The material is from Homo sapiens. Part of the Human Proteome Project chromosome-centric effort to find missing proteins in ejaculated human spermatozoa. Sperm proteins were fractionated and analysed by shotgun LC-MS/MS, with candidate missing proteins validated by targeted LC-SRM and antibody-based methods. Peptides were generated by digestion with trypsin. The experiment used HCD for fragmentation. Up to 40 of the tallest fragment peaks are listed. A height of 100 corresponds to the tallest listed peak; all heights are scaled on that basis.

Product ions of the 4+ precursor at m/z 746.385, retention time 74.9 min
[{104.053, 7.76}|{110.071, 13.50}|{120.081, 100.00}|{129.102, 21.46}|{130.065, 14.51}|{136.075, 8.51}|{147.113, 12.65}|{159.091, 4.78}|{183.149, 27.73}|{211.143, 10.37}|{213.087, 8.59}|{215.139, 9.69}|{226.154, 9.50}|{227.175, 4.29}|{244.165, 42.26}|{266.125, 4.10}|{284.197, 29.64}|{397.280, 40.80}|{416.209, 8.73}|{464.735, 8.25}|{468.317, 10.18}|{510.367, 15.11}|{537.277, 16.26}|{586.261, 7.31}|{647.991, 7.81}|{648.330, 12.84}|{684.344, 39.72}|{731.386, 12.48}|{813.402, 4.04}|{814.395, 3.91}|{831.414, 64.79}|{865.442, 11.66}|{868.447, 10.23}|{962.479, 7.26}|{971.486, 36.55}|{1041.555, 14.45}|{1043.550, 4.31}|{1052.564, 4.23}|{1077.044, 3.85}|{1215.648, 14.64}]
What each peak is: 110.071 is imm H, 120.081 is imm F, 129.102 is y1-H2O, 136.075 is imm Y, 147.113 is y1, 159.091 is imm W, 183.149 is internal PL-CO, 211.143 is internal PL, 213.087 is internal PD, 215.139 is internal TL, 226.154 is y2-H2O, 244.165 is y2, 266.125 is b2, 416.209 is b7++, 464.735 is b8++, 537.277 is b5, 647.991 is y18+++, 648.330 is y18+++ M+1, 684.344 is b6, 731.386 is y7, 813.402 is b7-H2O, 814.395 is b7-NH3, 831.414 is b7, 865.442 is y16++, 868.447 is y8, 962.479 is y18-H2O++, 971.486 is y18++, 1041.555 is b9, 1052.564 is y10, 1215.648 is y11
Leading candidate: HQGTLFFPLPDGTGWLYALHGTSELPK [0.99]
Modifications: none | Formula: C141H204N34O38 | Calculated monoisotopic mass: 2981.5076 Da | Bonds covered: 13 of 26 | Taxon: Homo sapiens